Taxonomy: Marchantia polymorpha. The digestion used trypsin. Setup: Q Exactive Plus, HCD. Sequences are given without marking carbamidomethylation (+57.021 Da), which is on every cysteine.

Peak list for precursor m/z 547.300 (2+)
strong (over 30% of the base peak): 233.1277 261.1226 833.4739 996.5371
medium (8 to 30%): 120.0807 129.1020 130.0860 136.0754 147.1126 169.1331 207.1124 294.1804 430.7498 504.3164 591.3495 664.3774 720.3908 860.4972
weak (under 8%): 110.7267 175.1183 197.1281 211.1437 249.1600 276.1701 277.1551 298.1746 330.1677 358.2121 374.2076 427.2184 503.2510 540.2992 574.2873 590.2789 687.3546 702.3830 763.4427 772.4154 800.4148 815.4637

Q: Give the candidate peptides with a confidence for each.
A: PYLESPLFK
Confidence in the match: 0.99

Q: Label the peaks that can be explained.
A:
  120.0807 imm F
  129.1020 y1-H2O
  130.0860 y1-NH3
  136.0754 imm Y
  147.1126 y1
  211.1437 internal PL
  233.1277 a2
  261.1226 b2
  276.1701 y2-H2O
  277.1551 y2-NH3
  294.1804 y2
  298.1746 internal SPL
  330.1677 internal LES
  358.2121 internal PLF
  374.2076 b3
  427.2184 internal LESP
  503.2510 b4
  504.3164 y4
  590.2789 b5
  591.3495 y5
  702.3830 y6-H2O
  720.3908 y6
  800.4148 b7
  815.4637 y7-H2O
  833.4739 y7
  996.5371 y8

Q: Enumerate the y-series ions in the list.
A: y1, y2, y4, y5, y6, y7 and y8.

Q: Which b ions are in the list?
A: b2, b3, b4, b5 and b7.

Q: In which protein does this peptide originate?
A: soluble epoxide hydrolase (AXG93_146s1290, A0A176W9H0), residues 361 to 369.